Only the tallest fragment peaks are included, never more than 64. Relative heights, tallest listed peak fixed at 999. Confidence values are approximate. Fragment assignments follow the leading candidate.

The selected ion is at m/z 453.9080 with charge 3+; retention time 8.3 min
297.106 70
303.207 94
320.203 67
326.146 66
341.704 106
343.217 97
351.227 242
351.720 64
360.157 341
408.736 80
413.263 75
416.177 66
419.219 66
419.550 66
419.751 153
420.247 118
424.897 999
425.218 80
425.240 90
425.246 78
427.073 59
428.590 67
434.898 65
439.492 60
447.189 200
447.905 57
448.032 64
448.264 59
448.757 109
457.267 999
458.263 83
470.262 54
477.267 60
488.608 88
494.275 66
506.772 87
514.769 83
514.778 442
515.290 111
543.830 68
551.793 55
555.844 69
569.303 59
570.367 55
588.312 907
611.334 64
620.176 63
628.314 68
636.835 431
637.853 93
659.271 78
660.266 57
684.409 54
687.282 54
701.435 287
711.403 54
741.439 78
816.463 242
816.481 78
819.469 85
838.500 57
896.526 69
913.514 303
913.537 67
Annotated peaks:
424.90 y11^3
457.27 y8^2
588.31 y10^2
514.78 y9^2
636.84 y11^2
360.16 int(PFD)
913.51 y8
701.44 y6
816.46 y7
351.23 y6^2
447.19 b4
448.76 y8-NH3^2
303.21 y3
408.74 y7^2
659.27 b6
628.31 y11-NH3^2
448.26 y8-H2O^2
447.91 precursor-H2O^3
570.37 y5-NH3
684.41 y6-NH3
Best candidate: SPFDPDNKRVKG, 99%
Error: +5.8 ppm; Backbone bonds with an ion: 7 of 11; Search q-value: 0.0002; Measured neutral mass: 1358.702 Da

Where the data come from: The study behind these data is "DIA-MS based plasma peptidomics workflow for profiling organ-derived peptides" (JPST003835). The biological source of the sample is Mus musculus. The sample: material: liver; extract: endogenous peptide extract. Prep note: protease digestion skipped. The data come from timsTOF HT.